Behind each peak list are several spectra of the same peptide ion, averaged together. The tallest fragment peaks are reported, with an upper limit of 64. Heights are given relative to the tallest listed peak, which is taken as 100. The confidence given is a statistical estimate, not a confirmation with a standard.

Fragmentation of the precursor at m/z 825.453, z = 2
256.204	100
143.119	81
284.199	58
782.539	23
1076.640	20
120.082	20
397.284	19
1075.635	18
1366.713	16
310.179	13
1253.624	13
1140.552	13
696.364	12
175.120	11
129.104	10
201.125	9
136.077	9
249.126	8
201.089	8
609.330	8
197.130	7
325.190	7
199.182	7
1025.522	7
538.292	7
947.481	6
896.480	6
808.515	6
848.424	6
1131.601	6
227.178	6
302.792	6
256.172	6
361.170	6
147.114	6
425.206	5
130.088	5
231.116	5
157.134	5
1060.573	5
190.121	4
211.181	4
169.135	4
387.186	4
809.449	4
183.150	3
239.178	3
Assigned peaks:
129.10,y1-H2O
130.09,y1-NH3
136.08,immonium Y
143.12,a1
147.11,y1
199.18,int. LL-CO
201.13,int. SL
227.18,int. LL
256.20,a2
284.20,b2
310.18,y2
387.19,int. SALD
397.28,b3
425.21,y3
538.29,y4
609.33,y5
696.36,y6
809.45,y7
896.48,y8
1025.52,y9
1140.55,y10
1366.71,y12
Call: [Carbamidomethyl]-LLLLDESLSALDYK [secure, 99%]
Modified residues: carbamidomethylation on the N-terminus
Explained intensity: 66%
Backbone bonds with an ion: 12 of 13
Protein: Spermidine/putrescine import ATP-binding protein PotA (potA, P69874)
Stretches of unproven order: L1-L2

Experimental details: The sample material stems from Escherichia coli. Peptide fragmentation: HCD.